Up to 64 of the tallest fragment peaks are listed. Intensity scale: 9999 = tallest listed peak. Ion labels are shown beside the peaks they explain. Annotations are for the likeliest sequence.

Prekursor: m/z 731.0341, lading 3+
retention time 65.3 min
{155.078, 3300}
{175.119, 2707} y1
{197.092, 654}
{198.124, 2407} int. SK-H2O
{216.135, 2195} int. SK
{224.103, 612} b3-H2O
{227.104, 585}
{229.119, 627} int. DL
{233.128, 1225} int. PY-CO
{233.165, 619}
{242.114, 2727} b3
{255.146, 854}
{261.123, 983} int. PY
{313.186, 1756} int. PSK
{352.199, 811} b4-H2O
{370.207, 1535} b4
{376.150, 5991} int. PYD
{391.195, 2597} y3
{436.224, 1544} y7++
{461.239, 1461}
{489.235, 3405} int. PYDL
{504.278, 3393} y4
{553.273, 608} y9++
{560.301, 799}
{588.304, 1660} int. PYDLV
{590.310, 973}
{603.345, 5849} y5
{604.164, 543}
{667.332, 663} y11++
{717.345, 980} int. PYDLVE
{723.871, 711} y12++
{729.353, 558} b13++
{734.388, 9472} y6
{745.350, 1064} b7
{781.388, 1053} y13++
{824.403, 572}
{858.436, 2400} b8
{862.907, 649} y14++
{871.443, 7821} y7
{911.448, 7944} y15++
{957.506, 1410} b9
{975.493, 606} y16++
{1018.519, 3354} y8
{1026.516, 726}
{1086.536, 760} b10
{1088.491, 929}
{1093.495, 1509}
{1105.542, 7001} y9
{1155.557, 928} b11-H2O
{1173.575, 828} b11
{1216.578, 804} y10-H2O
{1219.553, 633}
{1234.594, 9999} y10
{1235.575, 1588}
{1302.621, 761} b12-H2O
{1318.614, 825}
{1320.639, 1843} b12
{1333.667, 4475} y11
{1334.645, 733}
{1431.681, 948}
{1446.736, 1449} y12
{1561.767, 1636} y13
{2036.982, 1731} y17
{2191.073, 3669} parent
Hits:
* GPSKPYDLVESFHMVISER - confident, 99%
Molecular formula: C98H151N25O30S; Precursor mass error: +1.2 ppm; Matched intensity: 87%; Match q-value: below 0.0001; Protein: Adenosine deaminase domain-containing protein (SMACR_07113, A0A8S8ZWW9); Order not shown by the fragments: G1-P2, S17-E18

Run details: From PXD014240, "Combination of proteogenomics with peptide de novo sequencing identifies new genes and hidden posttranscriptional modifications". Origin (species): Sordaria macrospora. Sample details: strain: R19027 (wild type); genotype: wild type; genome: PRJNA391581; material: mycelium; time: 7 days; medium: BMM liquid medium; method: trypsin digestion, pH 8. The proteins underwent trypsin digestion.